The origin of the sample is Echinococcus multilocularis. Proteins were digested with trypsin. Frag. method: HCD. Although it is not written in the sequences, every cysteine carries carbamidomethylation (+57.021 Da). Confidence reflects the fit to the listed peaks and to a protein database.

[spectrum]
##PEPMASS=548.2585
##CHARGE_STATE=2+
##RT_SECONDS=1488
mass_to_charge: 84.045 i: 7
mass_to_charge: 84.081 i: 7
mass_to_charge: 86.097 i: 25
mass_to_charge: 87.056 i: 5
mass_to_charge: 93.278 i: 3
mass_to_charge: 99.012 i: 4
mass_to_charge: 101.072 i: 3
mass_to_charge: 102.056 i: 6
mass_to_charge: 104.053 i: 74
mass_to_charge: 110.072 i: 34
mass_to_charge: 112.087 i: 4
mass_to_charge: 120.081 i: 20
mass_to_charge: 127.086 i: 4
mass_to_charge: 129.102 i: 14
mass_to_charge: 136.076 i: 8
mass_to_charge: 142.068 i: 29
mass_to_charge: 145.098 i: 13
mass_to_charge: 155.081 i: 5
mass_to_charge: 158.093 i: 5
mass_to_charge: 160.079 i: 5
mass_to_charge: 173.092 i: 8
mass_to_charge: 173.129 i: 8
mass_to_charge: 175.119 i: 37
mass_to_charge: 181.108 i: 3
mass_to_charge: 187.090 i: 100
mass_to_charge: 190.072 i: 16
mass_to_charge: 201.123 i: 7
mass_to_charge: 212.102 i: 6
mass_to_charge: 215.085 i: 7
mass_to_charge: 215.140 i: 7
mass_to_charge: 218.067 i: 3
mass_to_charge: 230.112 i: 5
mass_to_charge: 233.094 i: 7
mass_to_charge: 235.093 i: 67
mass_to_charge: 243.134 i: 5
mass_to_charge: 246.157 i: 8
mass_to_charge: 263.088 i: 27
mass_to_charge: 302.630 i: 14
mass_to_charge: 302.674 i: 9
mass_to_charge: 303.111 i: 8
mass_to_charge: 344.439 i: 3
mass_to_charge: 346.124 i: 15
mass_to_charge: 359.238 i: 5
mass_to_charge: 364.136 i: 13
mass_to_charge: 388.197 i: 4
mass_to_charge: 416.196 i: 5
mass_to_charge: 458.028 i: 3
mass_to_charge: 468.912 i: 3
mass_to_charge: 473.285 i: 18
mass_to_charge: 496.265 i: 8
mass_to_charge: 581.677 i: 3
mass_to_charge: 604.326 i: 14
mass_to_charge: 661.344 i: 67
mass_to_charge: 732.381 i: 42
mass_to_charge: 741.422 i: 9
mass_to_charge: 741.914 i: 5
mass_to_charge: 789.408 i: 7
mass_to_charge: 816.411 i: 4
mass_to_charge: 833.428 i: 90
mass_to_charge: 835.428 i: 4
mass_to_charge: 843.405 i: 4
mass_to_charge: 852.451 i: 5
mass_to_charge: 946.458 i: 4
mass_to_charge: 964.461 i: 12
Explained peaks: y1 +R 175.119, y2 +A 246.157, y3 +I 359.238, y4 +N 473.285, y5 +M 604.326, y6 +G 661.344, y7 +A 732.381, y8 +T 833.428, y9 +M 964.461, b2 +MM 263.088, b3 +T 364.136, y1-17 158.093, y9-18 946.458, b3-18 346.124, a2 235.093, internal-TA-28 145.098, internal-TA-18 155.081, internal-TA 173.092, internal-TAG-18 212.102, internal-MT-18 215.085, internal-TAG 230.112, internal-MT 233.094, internal-GMN 303.111, internal-GMNI 416.196, immonium L/I 86.097, immonium N 87.056, immonium M 104.053, immonium R-17 112.087
Rank 1: MMTAGMNIAR [99%]
Modified residues: none | Precursor error: -1.0 ppm | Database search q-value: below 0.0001 | Protein match: Pyruvate kinase (EmuJ_001078100, A0A068YEU5) | Position in protein: 73-82 | Precursor neutral mass: 1094.502 Da | Stretches of unproven order: none